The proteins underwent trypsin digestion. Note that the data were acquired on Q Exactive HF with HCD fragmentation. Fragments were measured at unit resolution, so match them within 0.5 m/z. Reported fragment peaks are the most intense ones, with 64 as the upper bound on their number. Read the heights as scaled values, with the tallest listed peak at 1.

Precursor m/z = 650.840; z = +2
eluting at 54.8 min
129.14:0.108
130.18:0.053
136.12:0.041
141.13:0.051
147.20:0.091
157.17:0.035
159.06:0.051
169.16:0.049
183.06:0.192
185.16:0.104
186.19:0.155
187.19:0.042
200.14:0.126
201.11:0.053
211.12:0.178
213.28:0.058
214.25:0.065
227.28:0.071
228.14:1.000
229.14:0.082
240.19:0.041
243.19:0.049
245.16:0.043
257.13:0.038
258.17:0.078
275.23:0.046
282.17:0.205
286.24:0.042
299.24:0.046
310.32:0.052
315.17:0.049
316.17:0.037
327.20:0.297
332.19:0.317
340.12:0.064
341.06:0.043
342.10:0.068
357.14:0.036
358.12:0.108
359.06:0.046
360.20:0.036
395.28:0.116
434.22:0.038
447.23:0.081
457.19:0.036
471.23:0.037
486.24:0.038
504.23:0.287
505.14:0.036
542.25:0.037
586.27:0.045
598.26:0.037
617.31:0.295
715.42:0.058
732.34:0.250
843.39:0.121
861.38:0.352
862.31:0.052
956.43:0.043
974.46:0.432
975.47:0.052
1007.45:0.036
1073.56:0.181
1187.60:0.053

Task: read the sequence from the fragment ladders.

Neutral precursor mass: 1299.665 Da, from m/z 650.840 at charge 2+.

y-ion ladder, read starting at the C-terminus, from H2O plus a proton (19.018):
y1 147.20: +128.18 = K/Q
y2 275.23: +128.03 = K/Q
y3 332.19: +56.96 = G
y4 447.23: +115.04 = D
y5 504.23: +57.00 = G
y6 617.31: +113.08 = L/I
y7 732.34: +115.03 = D
y8 861.38: +129.04 = E
y9 974.46: +113.08 = L/I
y10 1073.56: +99.10 = V
y11 1187.60: +114.04 = N
Gap between the last y ion and the whole peptide (MH+): 113.07 = L/I

b ions, from the N-terminus, starting at a proton (1.007):
b2 228.14: +227.13 = maybe A + R, or K/Q + V, or L/I + N; order not shown
b3 327.20: +99.06 = V

Peptide match LNVLEDLGDGQK; calc. mass 1299.667 Da. The masses do not tell L from I or K from Q, so that choice is not read from the ladders.

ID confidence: 0.99
Matched peaks:
147.20  y1
275.23  y2
332.19  y3
447.23  y4
504.23  y5
617.31  y6
732.34  y7
861.38  y8
974.46  y9
1073.56  y10
1187.60  y11
228.14  b2
327.20  b3
129.14  y1-H2O
257.13  y2-H2O
258.17  y2-NH3
315.17  y3-NH3
486.24  y5-H2O
715.42  y7-NH3
843.39  y8-H2O
956.43  y9-H2O
211.12  b2-NH3
310.32  b3-NH3
200.14  a2
299.24  a3
505.14  y5 isotope
862.31  y8 isotope
975.47  y9 isotope